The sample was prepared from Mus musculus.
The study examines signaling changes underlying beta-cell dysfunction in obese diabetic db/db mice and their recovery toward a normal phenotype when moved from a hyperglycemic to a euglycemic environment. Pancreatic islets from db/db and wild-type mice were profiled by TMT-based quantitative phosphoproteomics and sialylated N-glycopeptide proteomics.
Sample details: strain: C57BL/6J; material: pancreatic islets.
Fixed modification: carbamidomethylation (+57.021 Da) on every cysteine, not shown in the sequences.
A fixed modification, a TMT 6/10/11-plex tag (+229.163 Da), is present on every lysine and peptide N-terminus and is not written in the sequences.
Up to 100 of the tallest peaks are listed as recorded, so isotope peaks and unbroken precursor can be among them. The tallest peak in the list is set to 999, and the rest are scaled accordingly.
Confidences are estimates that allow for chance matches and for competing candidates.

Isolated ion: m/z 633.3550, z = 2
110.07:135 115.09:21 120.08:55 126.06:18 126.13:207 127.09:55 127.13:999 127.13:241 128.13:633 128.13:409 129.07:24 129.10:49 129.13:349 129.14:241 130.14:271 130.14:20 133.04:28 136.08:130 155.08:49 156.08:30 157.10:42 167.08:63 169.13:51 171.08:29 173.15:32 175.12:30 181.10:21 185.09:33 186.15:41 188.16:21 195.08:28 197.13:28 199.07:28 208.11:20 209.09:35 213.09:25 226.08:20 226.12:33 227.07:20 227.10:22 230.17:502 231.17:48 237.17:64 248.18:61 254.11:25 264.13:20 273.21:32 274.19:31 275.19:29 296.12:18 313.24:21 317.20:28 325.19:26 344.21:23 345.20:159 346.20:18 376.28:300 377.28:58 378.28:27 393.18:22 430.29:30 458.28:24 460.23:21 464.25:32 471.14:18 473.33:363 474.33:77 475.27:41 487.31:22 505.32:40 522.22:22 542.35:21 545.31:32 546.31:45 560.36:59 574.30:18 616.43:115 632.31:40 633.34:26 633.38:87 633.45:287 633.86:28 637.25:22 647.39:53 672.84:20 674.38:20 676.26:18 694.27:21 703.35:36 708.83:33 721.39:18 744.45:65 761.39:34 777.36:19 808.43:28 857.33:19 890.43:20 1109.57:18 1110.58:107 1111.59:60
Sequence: N(deam)ISSEEK - 99%
Molecular formula: C48[13C]8H94N10[15N]2O20; Calculated mass: 1264.6916 Da; Share of listed intensity explained: 58%; From protein: Neural cell adhesion molecule 1 (Ncam1, P13595); Location: 348-354; Measured neutral mass: 1264.695 Da
Annotated peaks:
m/z 126.13: reporter
m/z 127.13: reporter
m/z 127.13: reporter
m/z 128.13: reporter
m/z 128.13: reporter
m/z 129.13: reporter
m/z 129.14: reporter
m/z 130.14: reporter
m/z 130.14: reporter
m/z 230.17: cleaved tag
m/z 231.17: cleaved tag iso1
m/z 317.20: a1
m/z 345.20: b1
m/z 346.20: b1 iso1
m/z 376.28: y1
m/z 377.28: y1 iso1
m/z 378.28: y1 iso2
m/z 430.29: a2
m/z 458.28: b2
m/z 487.31: y2-H2O
m/z 505.32: y2
m/z 545.31: b3
m/z 721.39: y4
m/z 761.39: b5
m/z 808.43: y5
m/z 890.43: b6